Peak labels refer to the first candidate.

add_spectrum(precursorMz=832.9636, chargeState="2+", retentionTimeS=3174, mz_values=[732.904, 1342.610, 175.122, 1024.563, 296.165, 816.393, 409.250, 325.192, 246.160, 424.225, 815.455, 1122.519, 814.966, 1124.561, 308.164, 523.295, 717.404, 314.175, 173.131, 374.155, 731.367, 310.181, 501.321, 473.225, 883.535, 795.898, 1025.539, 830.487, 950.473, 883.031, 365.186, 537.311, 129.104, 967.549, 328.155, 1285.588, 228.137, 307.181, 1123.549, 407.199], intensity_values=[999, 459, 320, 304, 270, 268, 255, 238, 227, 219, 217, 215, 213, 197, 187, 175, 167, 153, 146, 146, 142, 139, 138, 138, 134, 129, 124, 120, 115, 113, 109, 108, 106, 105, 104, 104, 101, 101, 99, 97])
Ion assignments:
ion	m/z
y(1)	175.12
y(4)	501.32
y(6)	717.40
y(7)	830.49
y(8)	967.55
y(9)	1024.56
y(13) 2+	732.90
a(2)	173.13
int PTE	328.16
Leading candidate: SLPTELGHITDVINR (confidence 90%)
Mods: none
Monoisotopic mass: 1663.8893 Da
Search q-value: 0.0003
Species: Brochothrix thermosphacta
Observed mass: 1663.913 Da
Order taken from the database: S1-L2, P3-L6, T10-D11, V12-N14
Likely co-fragmented peptide: NPIGYGDALEEFDAR [z=2] - y(2) 246.16, b(3) 325.19, y(8) 950.47, y(10) 1122.52, y(11) 1285.59, y(12) 1342.61

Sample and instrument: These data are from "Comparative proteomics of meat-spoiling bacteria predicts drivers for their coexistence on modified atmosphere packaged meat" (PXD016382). Conditions of this sample: material: bacterial cells; medium: meat simulation medium; time: exponential growth phase. The peptides result from digestion with trypsin. Fragmentation by HCD; spectra measured on Q Exactive HF-X.